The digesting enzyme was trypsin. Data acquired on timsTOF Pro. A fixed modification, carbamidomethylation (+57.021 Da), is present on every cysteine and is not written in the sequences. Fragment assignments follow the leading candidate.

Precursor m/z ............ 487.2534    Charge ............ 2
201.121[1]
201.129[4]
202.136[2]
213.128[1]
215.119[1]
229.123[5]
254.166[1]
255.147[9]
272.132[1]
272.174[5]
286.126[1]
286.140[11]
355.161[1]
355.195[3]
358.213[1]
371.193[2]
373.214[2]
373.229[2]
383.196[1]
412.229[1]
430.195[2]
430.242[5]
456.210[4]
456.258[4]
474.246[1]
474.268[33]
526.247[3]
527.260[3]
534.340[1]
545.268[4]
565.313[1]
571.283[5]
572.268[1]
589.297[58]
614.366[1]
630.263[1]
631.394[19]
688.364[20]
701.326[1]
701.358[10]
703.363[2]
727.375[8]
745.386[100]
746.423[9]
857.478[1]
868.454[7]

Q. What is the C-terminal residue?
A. Arginine, i.e. R.

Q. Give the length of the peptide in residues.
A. It has 9 residues.

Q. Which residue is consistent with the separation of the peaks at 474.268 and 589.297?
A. The gap equals 115.029 and corresponds to aspartate (D), which has a residue mass of 115.027.

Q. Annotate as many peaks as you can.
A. 229.123 is y4-NH3²⁺, 255.147 is y2-NH3, 272.174 is y2, 286.140 is b3, 456.258 is y4-H2O, 474.268 is y4, 571.283 is y5-H2O, 572.268 is y5-NH3, 589.297 is y5, 688.364 is y6, 727.375 is y7-H2O, 745.386 is y7

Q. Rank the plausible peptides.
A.
#1 DLGVDTTPR (almost certain)